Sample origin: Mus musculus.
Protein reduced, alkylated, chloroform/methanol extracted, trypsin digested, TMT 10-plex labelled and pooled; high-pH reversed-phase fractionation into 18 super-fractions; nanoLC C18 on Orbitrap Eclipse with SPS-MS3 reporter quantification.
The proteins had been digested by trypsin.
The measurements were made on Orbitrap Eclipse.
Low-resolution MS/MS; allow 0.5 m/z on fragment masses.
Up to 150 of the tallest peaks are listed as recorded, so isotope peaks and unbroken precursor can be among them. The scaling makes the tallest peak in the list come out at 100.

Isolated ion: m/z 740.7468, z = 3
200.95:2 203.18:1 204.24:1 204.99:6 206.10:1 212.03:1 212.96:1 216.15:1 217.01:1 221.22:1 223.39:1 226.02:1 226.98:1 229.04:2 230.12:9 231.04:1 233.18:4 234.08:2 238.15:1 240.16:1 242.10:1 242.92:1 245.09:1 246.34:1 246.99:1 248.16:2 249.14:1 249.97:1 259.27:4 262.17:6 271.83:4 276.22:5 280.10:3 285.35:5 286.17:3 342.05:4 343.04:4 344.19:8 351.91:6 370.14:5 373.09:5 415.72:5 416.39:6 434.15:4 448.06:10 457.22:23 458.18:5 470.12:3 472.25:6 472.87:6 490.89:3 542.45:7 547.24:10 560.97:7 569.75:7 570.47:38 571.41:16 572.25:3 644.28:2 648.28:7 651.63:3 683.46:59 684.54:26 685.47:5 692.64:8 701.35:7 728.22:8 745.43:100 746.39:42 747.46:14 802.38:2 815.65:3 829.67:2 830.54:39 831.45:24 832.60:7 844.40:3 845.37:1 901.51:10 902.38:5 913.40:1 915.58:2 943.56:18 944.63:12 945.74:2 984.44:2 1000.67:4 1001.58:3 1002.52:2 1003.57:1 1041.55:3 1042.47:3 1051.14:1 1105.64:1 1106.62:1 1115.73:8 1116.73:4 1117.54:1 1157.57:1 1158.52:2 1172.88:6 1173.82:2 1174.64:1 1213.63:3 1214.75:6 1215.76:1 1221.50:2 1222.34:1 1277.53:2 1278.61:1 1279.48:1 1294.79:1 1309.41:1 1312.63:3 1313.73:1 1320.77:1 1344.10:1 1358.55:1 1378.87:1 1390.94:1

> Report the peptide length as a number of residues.
A total of 19 residues.

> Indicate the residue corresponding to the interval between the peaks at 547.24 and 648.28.
The gap equals 101.04 and corresponds to threonine (T), which has a residue mass of 101.05.

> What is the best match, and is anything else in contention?
(tmt)-NLIIFLGDGM(ox)GVPTVTATR
Confidence: 99%

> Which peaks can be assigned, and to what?
y2 (276.22) | y4 (448.06) | y5 (547.24) | y6 (648.28) | y7 (745.43) | y8 (844.40) | y9 (901.51) | b1 (344.19) | b2 (457.22) | b3 (570.47) | b4 (683.46) | b5 (830.54) | b6 (943.56) | b7 (1000.67) | b8 (1115.73) | y7-NH3 (728.22) | a3 (542.45) | b2 M+1 (458.18) | b3 M+1 (571.41) | b4 M+1 (684.54) | y7 M+1 (746.39) | b5 M+1 (831.45) | y8 M+1 (845.37) | y9 M+1 (902.38) | b6 M+1 (944.63) | b7 M+1 (1001.58) | b8 M+1 (1116.73)

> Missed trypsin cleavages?
No missed sites.

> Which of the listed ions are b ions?
b1, b2, b3, b4, b5, b6, b7 and b8.